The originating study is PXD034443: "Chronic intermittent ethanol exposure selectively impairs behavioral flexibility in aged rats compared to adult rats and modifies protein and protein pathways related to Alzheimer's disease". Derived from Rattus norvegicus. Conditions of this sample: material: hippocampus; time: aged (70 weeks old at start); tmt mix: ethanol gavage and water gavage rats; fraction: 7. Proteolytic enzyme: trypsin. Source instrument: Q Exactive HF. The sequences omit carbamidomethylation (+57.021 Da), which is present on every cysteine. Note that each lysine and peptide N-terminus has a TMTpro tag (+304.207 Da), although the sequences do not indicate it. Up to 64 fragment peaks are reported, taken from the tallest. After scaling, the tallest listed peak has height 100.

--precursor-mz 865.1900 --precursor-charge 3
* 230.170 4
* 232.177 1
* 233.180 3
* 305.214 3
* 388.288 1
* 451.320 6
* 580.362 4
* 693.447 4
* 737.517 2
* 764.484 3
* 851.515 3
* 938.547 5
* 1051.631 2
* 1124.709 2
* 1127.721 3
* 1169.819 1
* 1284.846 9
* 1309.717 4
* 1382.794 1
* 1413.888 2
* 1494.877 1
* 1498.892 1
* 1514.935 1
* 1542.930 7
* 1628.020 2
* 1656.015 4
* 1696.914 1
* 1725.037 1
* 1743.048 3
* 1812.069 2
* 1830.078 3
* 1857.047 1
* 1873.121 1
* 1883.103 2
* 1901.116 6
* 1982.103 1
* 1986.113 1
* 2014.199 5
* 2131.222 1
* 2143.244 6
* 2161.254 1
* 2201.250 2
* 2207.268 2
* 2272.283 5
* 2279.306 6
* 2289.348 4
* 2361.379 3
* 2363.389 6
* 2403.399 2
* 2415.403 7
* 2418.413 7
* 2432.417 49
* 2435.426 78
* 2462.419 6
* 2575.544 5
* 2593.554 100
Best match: KKDEELSSALEK
Confidence: confident, 99%
Chemical formula: C90[13C]28H201N19[15N]8O35
Error: +0.0 ppm
Share of listed intensity explained: 48%
Backbone bonds with an ion: 11 of 11
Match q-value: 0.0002
Species: Rattus norvegicus
Observed mass: 2592.548 Da
Residues the ladder does not order: none
Assigned peaks:
305.214,cleaved tag
451.320,y1+
580.362,y2+
693.447,y3+
737.517,b1+
764.484,y4+
851.515,y5+
938.547,y6+
1051.631,y7+
1169.819,b2+
1284.846,b3+
1309.717,y9+
1413.888,b4+
1514.935,a5+
1542.930,b5+
1628.020,a6+
1656.015,b6+
1725.037,b7-H2O+
1743.048,b7+
1812.069,b8-H2O+
1830.078,b8+
1857.047,y11+
1873.121,a9+
1883.103,b9-H2O+
1901.116,b9+
2014.199,b10+
2143.244,b11+
2593.554,prec+